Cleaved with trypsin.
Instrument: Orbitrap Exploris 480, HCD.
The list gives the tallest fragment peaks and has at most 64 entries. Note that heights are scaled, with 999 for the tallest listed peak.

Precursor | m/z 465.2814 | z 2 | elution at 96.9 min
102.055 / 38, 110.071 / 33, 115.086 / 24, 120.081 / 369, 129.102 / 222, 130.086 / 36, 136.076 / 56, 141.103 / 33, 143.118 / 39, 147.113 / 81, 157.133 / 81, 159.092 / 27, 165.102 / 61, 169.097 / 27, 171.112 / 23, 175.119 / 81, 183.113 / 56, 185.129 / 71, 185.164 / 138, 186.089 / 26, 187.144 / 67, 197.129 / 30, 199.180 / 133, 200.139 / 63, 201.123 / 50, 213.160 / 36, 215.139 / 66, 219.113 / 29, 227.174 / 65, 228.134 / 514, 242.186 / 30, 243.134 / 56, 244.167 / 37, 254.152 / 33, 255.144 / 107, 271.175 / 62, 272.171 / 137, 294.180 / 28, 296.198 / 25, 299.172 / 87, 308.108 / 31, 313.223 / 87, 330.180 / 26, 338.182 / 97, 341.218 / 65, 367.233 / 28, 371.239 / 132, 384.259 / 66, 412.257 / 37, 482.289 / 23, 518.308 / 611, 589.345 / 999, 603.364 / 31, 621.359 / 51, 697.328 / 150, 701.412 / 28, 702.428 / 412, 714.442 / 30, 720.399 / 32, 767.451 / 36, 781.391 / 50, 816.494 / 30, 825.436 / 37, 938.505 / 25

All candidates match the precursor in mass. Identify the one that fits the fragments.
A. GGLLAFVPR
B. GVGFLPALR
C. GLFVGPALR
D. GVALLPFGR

Which one? A, GGLLAFVPR. Matched b and y fragment ions: 9 for A, 1 for B, 2 for C and 5 for D.

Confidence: 0.99
Peaks accounted for: immonium F (120.081) | internal-GL-28 (143.118) | internal-LA-28 (157.133) | internal-GL (171.112) | y1 (175.119) | internal-LA (185.129) | internal-VP (197.129) | internal-LL-28 (199.180) | a3 (200.139) | internal-AF (219.113) | internal-LL (227.174) | b3 (228.134) | y2-17 (255.144) | y2 (272.171) | a4 (313.223) | b4 (341.218) | y3 (371.239) | a5 (384.259) | b5 (412.257) | y4 (518.308) | y5 (589.345) | y6 (702.428)